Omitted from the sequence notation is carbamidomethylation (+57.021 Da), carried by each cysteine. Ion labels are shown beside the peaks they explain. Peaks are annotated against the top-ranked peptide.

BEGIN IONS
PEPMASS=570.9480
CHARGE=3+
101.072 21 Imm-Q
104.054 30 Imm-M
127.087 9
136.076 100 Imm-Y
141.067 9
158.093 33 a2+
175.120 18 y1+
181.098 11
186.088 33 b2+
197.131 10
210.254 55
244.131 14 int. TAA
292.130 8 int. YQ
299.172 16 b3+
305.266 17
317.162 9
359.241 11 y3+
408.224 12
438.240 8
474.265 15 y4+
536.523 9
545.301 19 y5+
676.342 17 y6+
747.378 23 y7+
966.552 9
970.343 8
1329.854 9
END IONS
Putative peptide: NAITAAMYQAMADALR (prob. 99%)
Modified residues: none | Molecular formula: C72H119N21O23S2 | Theoretical neutral mass: 1709.8229 Da | Explained intensity: 67% | Backbone bonds with an ion: 8 of 15 | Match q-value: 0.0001 | Protein match: Enoyl-CoA hydratase (H16_A0464, Q0KEF7) | Order not shown by the fragments: N1-A2, T4-Q9, A14-L15

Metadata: The biological material was derived from Cupriavidus necator H16. Experimental condition: strain: Re2058/pCB113 (derived from H16); material: promoter pull-down eluate from crude protein extract; medium: mineral salts medium with canola oil and urea; treatment: promoter DNA pull-down. The peptides result from digestion with trypsin. For these measurements the instrument was Q Exactive HF. Multiply charged fragments may be listed at their singly charged m/z, since the data were charge-deconvoluted.